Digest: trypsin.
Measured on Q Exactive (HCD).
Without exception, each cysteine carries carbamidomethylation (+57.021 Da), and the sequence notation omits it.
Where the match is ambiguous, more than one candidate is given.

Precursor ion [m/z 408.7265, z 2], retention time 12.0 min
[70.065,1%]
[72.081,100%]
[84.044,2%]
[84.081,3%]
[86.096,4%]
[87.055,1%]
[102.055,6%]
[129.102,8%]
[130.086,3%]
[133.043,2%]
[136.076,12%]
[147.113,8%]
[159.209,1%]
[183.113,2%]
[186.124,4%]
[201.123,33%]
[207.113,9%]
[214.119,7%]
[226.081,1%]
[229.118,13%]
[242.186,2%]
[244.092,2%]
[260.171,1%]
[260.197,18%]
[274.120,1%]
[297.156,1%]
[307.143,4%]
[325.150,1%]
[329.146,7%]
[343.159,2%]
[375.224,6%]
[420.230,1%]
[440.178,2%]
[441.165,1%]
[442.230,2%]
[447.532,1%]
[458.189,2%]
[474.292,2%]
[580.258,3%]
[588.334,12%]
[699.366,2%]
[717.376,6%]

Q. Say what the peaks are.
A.
72.081,immonium V
84.044,immonium E-H2O
84.081,immonium K-NH3
86.096,immonium L/I
87.055,immonium N
102.055,immonium E
129.102,y1-H2O
130.086,y1-NH3
147.113,y1
186.124,internal NV-CO
201.123,a2
214.119,internal NV
226.081,internal EN-H2O
229.118,b2
242.186,y2-H2O
244.092,internal EN
260.197,y2
325.150,b3-H2O
329.146,internal NVD
343.159,b3
375.224,y3
442.230,b4
458.189,internal ENVD
474.292,y4
588.334,y5
699.366,y6-H2O
717.376,y6

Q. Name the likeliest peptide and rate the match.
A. VENVDLK
Estimated confidence: 99%

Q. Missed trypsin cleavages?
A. Zero missed sites.

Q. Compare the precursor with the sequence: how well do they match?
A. Computed m/z 408.7267, giving -0.5 ppm error.

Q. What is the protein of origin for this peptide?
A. Uncharacterized protein F15B8.20 (F15B8.20, Q9SVZ3, Arabidopsis thaliana), residues 430 to 436; it is shared, with other genes numbering 4.